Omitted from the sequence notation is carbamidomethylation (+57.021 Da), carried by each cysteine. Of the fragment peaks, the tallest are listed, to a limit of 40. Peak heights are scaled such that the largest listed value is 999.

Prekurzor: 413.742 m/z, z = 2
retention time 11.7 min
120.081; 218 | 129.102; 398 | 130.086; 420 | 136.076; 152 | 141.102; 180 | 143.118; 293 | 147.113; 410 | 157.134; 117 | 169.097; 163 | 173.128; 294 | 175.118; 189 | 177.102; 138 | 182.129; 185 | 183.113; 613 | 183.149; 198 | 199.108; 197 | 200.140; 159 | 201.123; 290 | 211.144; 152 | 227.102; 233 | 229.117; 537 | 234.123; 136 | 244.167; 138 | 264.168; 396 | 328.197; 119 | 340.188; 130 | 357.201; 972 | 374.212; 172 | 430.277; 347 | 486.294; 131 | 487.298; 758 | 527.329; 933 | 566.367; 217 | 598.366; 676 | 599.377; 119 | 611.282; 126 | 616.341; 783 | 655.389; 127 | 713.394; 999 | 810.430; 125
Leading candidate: LDAPAAIR
Match probability: 0.99
Formula: C36H63N11O11
Intensity explained: 44%
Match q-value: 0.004
Observed mass: 825.469 Da
Order not fixed by the main ion series: A5-I7
Peaks accounted for: 713.394 (y7); 357.201 (y7++); 527.329 (y5); 598.366 (y6); 229.117 (b2); 264.168 (y5++); 430.277 (y4); 201.123 (a2); 175.118 (y1); 141.102 (internal AP-CO); 169.097 (internal AP)

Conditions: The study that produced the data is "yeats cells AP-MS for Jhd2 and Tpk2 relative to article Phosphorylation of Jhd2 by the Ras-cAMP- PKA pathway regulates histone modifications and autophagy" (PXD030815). Species: Saccharomyces cerevisiae. Yeast grown in YPD to OD600 1.0; bead-beater lysis; anti-FLAG or IgG bead pull-down of tagged bait; on-bead reduction, alkylation, trypsin digestion; C18 desalting; nanoLC (PepMap C18, 70 min gradient) on Q Exactive HF, DDA; Proteome Discoverer search with phosphosites. Sample details: material: affinity-purified protein complexes from cell lysate; medium: YPD rich medium; time: grown to OD600 1.0; extract: anti-FLAG or IgG bead affinity purification, on-bead trypsin digest. For digestion, trypsin was used. MS instrument: Q Exactive HF | fragmentation: HCD.